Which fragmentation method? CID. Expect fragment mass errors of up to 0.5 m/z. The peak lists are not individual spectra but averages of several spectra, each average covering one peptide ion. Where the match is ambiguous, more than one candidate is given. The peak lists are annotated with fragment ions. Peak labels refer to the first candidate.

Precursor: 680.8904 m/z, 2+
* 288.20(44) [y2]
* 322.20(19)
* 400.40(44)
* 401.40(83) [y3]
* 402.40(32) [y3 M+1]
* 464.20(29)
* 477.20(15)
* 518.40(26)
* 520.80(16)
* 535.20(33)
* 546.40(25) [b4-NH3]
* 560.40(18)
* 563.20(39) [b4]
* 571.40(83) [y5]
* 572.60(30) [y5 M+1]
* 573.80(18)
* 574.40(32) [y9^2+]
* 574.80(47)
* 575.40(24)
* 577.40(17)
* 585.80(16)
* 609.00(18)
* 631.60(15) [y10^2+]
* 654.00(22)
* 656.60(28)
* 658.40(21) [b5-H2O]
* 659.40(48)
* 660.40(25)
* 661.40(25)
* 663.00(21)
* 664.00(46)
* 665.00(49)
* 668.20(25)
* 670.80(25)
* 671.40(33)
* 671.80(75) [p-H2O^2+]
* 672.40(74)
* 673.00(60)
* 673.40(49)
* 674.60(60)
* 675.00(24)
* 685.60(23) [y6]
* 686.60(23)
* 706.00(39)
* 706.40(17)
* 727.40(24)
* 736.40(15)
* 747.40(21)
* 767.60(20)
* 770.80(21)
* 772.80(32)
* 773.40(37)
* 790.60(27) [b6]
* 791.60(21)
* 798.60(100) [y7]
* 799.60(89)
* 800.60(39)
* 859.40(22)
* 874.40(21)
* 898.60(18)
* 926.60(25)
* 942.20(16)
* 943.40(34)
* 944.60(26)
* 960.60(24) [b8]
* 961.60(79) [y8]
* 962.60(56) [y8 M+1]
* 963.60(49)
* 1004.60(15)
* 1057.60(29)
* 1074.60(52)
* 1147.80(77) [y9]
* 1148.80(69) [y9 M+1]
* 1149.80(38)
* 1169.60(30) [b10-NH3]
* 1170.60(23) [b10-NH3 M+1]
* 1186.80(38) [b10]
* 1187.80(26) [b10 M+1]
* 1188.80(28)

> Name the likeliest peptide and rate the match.
VNWYLNGLLIR
Match probability: 0.99

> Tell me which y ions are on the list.
y2, y3, y5, y6, y7, y8, y9 and y10.

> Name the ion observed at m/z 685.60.
At m/z 685.60 the ion is y6, which denotes the last 6 residues (NGLLIR), charge 1+.

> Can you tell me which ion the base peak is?
The peak at m/z 798.60 is the ion y7, which here means the last 7 residues (LNGLLIR), charge 1+.

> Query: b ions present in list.
b4, b6, b8 and b10.